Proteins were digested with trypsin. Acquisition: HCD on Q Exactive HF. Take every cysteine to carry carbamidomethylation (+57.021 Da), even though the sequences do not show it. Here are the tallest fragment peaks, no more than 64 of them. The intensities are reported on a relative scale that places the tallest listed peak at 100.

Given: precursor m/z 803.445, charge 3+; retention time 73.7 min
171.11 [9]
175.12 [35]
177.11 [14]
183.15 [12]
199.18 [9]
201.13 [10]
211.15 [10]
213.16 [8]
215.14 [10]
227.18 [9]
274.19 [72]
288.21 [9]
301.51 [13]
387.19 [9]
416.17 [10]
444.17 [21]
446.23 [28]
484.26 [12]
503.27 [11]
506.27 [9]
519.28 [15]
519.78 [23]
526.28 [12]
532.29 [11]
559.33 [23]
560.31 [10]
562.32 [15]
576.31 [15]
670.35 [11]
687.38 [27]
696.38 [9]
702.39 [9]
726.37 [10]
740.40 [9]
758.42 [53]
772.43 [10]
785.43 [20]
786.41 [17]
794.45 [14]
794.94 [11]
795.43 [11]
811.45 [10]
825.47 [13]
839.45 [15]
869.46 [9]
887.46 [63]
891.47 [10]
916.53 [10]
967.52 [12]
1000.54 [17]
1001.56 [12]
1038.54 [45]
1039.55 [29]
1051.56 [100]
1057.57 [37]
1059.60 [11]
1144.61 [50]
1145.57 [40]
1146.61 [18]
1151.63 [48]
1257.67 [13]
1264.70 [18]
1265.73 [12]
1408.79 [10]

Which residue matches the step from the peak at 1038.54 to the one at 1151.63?
The two peaks differ by 113.09; this matches leucine or isoleucine (L/I), residue mass 113.08.

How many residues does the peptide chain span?
It contains 23 residues.

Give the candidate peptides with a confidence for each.
FGAQ(deam)LAHIQALISGIEAQLGDVR
Chance of being right: 0.90
Could also be: none

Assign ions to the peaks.
y(2) at 274.19; y(8) at 887.46; y(7) at 758.42; y(11) at 1144.61; b(11) at 1151.63; b(10) at 1038.54; y(10) at 1057.57; y(1) at 175.12; y(10)-H2O at 1039.55; y(4) at 446.23; y(6) at 687.38; y(5) at 559.33; b(10)++ at 519.78; y(15)++ at 785.43; b(12) at 1264.70; y(9) at 1000.54; b(11)++ at 576.31; b(8) at 839.45; y(12) at 1257.67; y(6)-NH3 at 670.35; internal IS at 201.13; a(8) at 811.45; internal GI at 171.11; y(8)-H2O at 869.46; internal SGIE at 387.19; internal LI at 227.18; y(7)-H2O at 740.40; b(14)-NH3++ at 696.38; internal LI-CO at 199.18

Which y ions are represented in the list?
y1, y2, y4, y5, y6, y7, y8, y9, y10, y11, y12 and y15.

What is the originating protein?
Keratin, type I cytoskeletal 19 (KRT19, P08727), residues 331 to 353.

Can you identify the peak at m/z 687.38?
m/z 687.38 represents y(6), namely the last 6 residues (QLGDVR), charge 1+.